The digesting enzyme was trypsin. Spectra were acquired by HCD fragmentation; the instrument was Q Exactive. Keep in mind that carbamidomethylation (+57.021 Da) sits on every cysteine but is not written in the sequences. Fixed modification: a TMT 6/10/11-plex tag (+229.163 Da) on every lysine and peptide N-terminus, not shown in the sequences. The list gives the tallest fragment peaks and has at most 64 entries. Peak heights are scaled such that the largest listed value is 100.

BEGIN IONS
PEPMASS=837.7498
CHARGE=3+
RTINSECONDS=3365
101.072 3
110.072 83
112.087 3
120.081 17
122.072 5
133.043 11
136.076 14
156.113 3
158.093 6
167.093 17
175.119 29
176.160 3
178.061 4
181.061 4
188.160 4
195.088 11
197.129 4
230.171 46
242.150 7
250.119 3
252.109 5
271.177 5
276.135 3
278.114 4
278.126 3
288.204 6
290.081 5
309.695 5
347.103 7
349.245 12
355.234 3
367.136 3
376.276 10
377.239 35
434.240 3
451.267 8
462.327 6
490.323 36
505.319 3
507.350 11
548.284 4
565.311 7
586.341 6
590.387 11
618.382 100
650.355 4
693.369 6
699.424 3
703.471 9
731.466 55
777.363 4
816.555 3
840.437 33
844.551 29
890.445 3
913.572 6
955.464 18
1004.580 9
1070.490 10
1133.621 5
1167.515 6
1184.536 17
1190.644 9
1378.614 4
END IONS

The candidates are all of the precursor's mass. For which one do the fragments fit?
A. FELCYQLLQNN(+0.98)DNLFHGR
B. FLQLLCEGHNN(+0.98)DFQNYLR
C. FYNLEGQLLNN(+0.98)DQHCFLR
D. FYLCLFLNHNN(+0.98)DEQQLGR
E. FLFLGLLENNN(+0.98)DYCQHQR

Final answer: B, FLQLLCEGHNN(+0.98)DFQNYLR. Totals of matched b and y ions: 2 for A, 18 for B, 3 for C, 2 for D and 3 for E.

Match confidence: near certain, 98%
Marked peaks: immonium Q = 101.072 | immonium H = 110.072 | immonium R-NH3 = 112.087 | immonium F = 120.081 | immonium C(cam) = 133.043 | immonium Y = 136.076 | y1-NH3 = 158.093 | int. GH-CO = 167.093 | y1 = 175.119 | int. GH = 195.088 | cleaved tag = 230.171 | int. LQ = 242.150 | int. NY-CO = 250.119 | int. HN = 252.109 | y2-NH3 = 271.177 | int. FQ = 276.135 | int. NY = 278.114 | y2 = 288.204 | int. CE = 290.081 | int. CEG = 347.103 | a1 = 349.245 | int. LQL = 355.234 | int. HNN(+0.98) = 367.136 | b1 = 377.239 | y3-NH3 = 434.240 | y3 = 451.267 | a2 = 462.327 | b2 = 490.323 | y4-NH3 = 548.284 | y4 = 565.311 | a3 = 590.387 | b3 = 618.382 | y5 = 693.369 | a4 = 703.471 | b4 = 731.466 | a5 = 816.555 | y6 = 840.437 | b5 = 844.551 | y7 = 955.464 | b6 = 1004.580 | y8 = 1070.490 | b7 = 1133.621 | y9-NH3 = 1167.515 | y9 = 1184.536 | b8 = 1190.644 | y11 = 1378.614